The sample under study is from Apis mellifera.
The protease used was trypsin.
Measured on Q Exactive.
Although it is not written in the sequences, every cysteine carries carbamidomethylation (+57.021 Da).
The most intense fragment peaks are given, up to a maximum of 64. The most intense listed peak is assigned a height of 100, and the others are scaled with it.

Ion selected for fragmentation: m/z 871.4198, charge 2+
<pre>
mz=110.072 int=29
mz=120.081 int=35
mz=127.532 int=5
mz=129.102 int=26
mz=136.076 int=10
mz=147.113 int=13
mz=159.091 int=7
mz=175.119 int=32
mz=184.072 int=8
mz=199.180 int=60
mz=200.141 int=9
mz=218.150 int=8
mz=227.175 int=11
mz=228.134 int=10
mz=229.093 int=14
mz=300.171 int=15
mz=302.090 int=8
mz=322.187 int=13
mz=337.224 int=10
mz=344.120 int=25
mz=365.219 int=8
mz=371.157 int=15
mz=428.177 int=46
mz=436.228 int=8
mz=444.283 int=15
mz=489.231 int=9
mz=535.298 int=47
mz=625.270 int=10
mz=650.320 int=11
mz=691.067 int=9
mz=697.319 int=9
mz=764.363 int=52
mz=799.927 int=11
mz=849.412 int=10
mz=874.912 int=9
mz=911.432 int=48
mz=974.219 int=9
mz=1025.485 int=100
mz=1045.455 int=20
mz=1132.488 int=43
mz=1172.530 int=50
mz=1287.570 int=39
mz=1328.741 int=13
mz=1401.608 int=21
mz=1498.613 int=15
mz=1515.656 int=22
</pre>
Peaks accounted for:
y(1)	175.119
y(2)	322.187
y(3)	436.228
y(4)	535.298
y(5)	650.320
y(6)	764.363
y(7)	911.432
y(8)	1025.485
y(9)	1172.530
y(10)	1287.570
y(11)	1401.608
y(12)	1515.656
b(2)	227.175
y(12)-17	1498.613
a(2)	199.180
int(IN-28)	200.141
int(IN)	228.134
int(NN)	229.093
int(NND)	344.120
immonium F	120.081
Top candidate: IINNDFNFNDVNFR - near certain, 99%
Mods: none; Mass error: +1.8 ppm; Bonds covered: 12 of 13; Source protein: Major royal jelly protein 3 (Mrjp3, Q17060); Location: 391-404; Stretches of unproven order: none